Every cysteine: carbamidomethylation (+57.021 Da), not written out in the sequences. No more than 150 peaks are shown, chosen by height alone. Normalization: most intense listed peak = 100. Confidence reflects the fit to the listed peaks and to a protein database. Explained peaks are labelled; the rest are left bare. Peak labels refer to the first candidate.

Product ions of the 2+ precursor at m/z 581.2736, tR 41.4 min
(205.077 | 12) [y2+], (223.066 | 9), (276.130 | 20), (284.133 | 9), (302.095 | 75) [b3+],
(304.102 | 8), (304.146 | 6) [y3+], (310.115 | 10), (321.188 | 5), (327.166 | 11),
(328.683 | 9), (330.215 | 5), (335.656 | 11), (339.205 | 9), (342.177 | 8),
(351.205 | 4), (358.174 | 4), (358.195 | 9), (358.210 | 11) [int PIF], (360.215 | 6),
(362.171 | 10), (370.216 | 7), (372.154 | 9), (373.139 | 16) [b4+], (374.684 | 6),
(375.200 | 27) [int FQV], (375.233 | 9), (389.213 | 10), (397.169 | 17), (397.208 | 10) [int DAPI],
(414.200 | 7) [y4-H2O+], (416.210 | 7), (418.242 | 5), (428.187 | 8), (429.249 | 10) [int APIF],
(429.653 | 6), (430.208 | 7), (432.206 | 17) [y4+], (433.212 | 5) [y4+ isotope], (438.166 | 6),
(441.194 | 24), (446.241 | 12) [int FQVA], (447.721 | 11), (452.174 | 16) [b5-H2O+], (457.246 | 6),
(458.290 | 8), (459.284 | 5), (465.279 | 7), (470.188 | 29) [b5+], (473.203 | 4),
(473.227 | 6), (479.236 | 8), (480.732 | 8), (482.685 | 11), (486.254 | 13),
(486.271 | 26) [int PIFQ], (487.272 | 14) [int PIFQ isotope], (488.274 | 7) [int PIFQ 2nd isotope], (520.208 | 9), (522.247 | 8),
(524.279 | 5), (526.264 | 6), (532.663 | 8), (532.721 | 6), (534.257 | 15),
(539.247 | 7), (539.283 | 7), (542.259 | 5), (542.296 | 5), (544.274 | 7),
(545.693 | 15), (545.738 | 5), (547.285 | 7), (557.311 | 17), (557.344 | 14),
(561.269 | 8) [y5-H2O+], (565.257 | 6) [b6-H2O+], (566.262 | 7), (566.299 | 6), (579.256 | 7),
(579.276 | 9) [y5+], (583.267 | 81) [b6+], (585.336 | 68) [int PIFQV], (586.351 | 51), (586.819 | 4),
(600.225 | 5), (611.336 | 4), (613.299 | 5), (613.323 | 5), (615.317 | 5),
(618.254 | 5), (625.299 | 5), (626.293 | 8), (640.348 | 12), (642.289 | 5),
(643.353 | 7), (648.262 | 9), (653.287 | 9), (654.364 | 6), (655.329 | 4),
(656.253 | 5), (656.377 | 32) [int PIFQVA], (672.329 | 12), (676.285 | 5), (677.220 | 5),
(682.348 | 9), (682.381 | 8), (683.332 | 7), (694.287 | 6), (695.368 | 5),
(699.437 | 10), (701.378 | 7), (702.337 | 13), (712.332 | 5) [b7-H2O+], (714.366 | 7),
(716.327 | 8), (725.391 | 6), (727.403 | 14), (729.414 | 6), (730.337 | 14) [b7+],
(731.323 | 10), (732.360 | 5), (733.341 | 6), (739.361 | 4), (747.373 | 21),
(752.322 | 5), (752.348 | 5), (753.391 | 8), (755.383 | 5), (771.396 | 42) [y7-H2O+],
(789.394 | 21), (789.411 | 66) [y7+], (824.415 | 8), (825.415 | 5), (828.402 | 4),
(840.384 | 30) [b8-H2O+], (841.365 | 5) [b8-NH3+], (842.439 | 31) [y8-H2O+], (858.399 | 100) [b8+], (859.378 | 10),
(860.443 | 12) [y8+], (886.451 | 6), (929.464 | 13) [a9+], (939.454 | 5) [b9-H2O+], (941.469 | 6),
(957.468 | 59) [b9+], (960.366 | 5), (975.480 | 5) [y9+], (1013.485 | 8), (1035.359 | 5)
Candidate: DADAPIFQVAD (0.99)
Formula: C51H76N12O19
Monoisotopic mass: 1160.5350 Da
Explained intensity: 48%
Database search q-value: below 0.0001
Protein: Electron transfer flavoprotein subunit alpha (CCNA_00763, A0A0H3C7R1)
Residues: 280-290
Protein's organism: Caulobacter vibrioides
Precursor neutral mass: 1160.533 Da

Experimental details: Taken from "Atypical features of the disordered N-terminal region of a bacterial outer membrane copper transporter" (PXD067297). The sample derives from Caulobacter vibrioides NA1000. Conditions of this sample: strain: NA1000; medium: PYE. Digestion enzyme: trypsin. Instrument for these spectra: timsTOF Pro.